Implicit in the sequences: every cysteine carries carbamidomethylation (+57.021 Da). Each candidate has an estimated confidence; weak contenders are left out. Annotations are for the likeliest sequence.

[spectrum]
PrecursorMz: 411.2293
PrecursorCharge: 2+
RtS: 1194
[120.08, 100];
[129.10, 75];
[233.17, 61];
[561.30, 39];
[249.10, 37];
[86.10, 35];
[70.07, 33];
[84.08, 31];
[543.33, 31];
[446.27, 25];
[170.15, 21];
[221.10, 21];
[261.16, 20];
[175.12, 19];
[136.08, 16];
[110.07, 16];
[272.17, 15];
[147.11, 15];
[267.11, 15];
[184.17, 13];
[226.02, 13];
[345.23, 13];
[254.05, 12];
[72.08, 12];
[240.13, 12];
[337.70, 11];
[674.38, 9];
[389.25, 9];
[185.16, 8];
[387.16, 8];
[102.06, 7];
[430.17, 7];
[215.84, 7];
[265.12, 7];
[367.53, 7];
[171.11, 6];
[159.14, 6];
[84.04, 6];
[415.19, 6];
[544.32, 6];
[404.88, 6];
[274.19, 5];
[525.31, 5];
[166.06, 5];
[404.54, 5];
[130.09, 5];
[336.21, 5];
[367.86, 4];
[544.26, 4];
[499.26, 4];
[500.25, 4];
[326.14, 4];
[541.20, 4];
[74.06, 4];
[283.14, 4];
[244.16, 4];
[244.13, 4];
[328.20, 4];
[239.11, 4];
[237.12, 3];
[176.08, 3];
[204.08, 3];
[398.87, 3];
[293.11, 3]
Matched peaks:
y1 +K 147.11
y3 +KN 389.25
y6 +LGD 674.38
y6++ 337.70
b2 +FL 261.16
b5 +GDK 561.30
y1-H2O 129.10
y1-NH3 130.09
y2-NH3 244.13
a2 233.17
internal GDKN 415.19
immonium K-NH3 84.08
immonium L/I 86.10
immonium F 120.08
Possible peptides:
- FLGDKNK, 0.95
Elemental formula: C37H60N10O11
Calculated monoisotopic mass: 820.4443 Da
Precursor mass error: -0.3 ppm
Explained intensity: 46%
Protein: Mercuric reductase (Esi_0006_0185, D8LQL6)
Neutral mass: 820.444 Da
Termini: one end was not made by the enzyme
Residues the ladder does not order: G3-D4

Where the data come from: Organism: Ectocarpus siliculosus. The study surveys histone post-translational modifications in the brown alga Ectocarpus by mass spectrometry of gel-purified histones. It combines this census with ChIP-seq and RNA-seq of sporophyte and gametophyte generations to relate histone marks to generation-biased gene expression. The deposited runs are identification runs. Sample conditions: strain: Ec32; material: histones from isolated nuclei; extract: acid-extracted histones, SDS-PAGE gel band, protease digest. Proteins were cut into peptides with trypsin. MS/MS on Q Exactive HF-X, fragmentation by HCD.